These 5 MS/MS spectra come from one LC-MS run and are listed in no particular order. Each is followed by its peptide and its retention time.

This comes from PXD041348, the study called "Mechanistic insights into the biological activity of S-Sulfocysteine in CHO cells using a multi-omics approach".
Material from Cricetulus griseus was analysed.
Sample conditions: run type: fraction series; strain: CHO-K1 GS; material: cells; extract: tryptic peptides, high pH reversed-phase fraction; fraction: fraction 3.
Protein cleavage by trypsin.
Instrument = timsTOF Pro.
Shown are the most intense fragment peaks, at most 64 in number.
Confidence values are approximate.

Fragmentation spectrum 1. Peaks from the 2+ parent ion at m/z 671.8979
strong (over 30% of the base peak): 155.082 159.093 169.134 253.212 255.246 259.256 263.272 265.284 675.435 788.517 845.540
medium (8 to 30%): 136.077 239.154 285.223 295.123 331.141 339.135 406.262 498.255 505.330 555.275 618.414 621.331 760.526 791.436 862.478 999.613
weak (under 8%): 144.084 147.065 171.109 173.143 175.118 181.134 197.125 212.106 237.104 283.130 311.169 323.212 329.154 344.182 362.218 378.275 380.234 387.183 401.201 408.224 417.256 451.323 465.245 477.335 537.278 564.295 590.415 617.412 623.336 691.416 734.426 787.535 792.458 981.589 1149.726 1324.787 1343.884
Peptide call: (tmtpro)-TVLGIGPGPVE, 0.99
Peak identities: 675.435 [b(4)] | 845.540 [b(6)] | 788.517 [b(5)] | 618.414 [b(3)] | 760.526 [a(5)] | 505.330 [b(2)] | 406.262 [b(1)] | 498.255 [y(5)] | 999.613 [b(8)] | 555.275 [y(6)] | 344.182 [y(3)] | 401.201 [y(4)] | 477.335 [a(2)] | 590.415 [a(3)]
RT: 127.2 min

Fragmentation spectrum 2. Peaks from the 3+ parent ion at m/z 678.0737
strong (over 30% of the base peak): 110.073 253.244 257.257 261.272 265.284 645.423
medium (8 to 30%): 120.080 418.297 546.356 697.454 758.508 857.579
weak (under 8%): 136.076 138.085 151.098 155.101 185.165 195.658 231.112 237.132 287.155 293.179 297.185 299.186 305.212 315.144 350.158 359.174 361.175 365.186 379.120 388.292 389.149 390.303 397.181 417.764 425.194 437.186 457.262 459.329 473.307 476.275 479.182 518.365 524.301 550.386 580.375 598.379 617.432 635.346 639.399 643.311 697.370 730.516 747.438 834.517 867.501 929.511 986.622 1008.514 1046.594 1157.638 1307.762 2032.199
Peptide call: (tmtpro)-IQVLVEPDHFK(tmtpro)V, 0.99
Peak identities: 110.073 [immonium H] | 645.423 [b(3)] | 546.356 [b(2)] | 758.508 [b(4)] | 120.080 [immonium F] | 697.454 [y(3)] | 418.297 [b(1)] | 857.579 [b(5)] | 550.386 [y(2)] | 834.517 [y(4)] | 986.622 [b(6)] | 390.303 [a(1)] | 1157.638 [y(7)-H2O] | 617.432 [a(3)] | 2032.199 [precursor] | 417.764 [y(4)++] | 1046.594 [y(6)] | 305.212 [tag ion] | 730.516 [a(4)] | 929.511 [internal PDHFK(tmtpro)] | 518.365 [a(2)]
RT: 132.4 min

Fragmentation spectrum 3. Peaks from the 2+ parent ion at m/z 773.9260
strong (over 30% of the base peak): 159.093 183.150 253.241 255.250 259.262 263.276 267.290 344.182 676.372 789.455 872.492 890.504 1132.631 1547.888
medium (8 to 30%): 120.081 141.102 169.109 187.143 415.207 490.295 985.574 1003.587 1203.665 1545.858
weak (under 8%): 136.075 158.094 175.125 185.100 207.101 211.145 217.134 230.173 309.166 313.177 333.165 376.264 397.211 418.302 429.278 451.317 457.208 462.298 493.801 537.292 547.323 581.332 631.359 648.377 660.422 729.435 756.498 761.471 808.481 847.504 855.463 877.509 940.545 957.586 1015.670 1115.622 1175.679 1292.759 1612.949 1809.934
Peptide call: (tmtpro)-GQWLTLEAPLD, 0.99
Peak identities: 890.504 [b(5)] | 159.093 [immonium W] | 676.372 [b(3)] | 789.455 [b(4)] | 872.492 [b(5)-H2O] | 344.182 [y(3)] | 1132.631 [b(7)] | 490.295 [b(2)] | 985.574 [b(6)-H2O] | 1203.665 [b(8)] | 1003.587 [b(6)] | 648.377 [a(3)] | 397.211 [y(4)-H2O] | 462.298 [a(2)] | 1175.679 [a(8)]
RT: 156.3 min

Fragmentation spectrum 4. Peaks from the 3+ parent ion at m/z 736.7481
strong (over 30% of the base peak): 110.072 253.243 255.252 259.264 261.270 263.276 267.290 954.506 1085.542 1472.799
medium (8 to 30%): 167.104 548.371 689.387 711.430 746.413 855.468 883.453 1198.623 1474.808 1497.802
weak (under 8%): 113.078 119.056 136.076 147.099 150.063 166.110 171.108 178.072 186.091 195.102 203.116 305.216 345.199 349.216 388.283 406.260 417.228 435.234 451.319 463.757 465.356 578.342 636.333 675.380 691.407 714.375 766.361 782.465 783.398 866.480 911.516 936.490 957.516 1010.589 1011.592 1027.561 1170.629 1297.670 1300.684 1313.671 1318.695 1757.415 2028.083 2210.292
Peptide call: (tmtpro)-AAGGQGHAMIVEAYPK(tmtpro), 0.90
Peak identities: 110.072 [immonium H] | 954.506 [b(8)] | 1085.542 [b(9)] | 548.371 [y(2)] | 746.413 [b(6)] | 1198.623 [b(10)] | 855.468 [a(7)] | 883.453 [b(7)] | 711.430 [y(3)] | 689.387 [b(5)] | 1497.802 [b(13)] | 136.076 [immonium Y] | 1170.629 [a(10)] | 782.465 [y(4)] | 305.216 [tag ion] | 911.516 [y(5)] | 936.490 [b(8)-H2O] | 451.319 [y(1)] | 1011.592 [y(6) isotope] | 1010.589 [y(6)]
RT: 83.5 min

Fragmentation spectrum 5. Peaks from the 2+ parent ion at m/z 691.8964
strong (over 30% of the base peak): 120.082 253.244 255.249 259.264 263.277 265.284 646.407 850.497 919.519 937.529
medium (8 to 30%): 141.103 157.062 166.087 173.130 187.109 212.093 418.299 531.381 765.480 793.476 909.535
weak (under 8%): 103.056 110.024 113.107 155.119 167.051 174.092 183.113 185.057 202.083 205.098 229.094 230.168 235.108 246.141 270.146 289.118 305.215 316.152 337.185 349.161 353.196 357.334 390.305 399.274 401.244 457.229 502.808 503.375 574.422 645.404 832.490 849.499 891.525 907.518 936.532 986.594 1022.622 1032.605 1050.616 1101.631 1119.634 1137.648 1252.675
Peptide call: (tmtpro)-LLDFGSLSNL, 0.99
Peak identities: 646.407 [b(3)] | 120.082 [immonium F] | 937.529 [b(6)] | 919.519 [b(6)-H2O] | 850.497 [b(5)] | 793.476 [b(4)] | 418.299 [b(1)] | 909.535 [a(6)] | 531.381 [b(2)] | 765.480 [a(4)] | 390.305 [a(1)] | 1050.616 [b(7)] | 1022.622 [a(7)] | 202.083 [internal SN] | 305.215 [tag ion] | 205.098 [internal FG] | 1119.634 [b(8)-H2O] | 1032.605 [b(7)-H2O] | 246.141 [y(2)] | 1137.648 [b(8)] | 832.490 [b(5)-H2O] | 316.152 [y(3)-NH3]
RT: 171.4 min